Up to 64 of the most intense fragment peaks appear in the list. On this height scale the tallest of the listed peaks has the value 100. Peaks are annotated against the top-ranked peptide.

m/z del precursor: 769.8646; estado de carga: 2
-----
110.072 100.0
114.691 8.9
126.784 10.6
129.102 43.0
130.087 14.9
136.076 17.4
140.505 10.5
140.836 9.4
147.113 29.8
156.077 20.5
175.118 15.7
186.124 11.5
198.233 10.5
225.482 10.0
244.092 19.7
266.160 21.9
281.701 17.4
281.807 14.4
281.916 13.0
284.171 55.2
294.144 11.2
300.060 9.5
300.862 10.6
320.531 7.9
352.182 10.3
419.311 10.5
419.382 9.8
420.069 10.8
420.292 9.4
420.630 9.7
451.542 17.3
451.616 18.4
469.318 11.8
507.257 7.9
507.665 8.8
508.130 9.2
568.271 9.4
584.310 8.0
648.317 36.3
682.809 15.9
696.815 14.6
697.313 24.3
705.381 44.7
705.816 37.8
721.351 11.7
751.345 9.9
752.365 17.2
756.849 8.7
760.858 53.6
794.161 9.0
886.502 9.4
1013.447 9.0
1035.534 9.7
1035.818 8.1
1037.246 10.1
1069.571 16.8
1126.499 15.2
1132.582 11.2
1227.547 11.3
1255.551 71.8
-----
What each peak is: 147.11 is y1, 284.17 is y2, 1132.58 is y9, 648.32 is y10²⁺, 244.09 is b3, 1013.45 is b9, 1126.50 is b10, 1255.55 is b11, 696.82 is b12²⁺, 129.10 is y1-H2O, 130.09 is y1-NH3, 266.16 is y2-H2O, 507.26 is y8-H2O²⁺, 697.31 is y11-NH3²⁺, 760.86 is parent-H2O²⁺, 110.07 is imm H, 136.08 is imm Y
Suggested sequence: AGDYTYREGLEHK
Reliability: 0.99
PTMs: none
Error: -1.0 ppm
Intensity explained: 50%
Taxon: Homo sapiens
Precursor neutral mass: 1537.715 Da
Order not shown by the fragments: A1-D3, T5-G9

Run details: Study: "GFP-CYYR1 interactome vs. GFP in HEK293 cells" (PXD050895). Species: Homo sapiens. Conditions of this sample: strain: HEK293; material: cell lysate; extract: GFP-Trap affinity pull-down. Peptides were generated by digestion with trypsin. Acquisition: HCD on Q Exactive HF-X.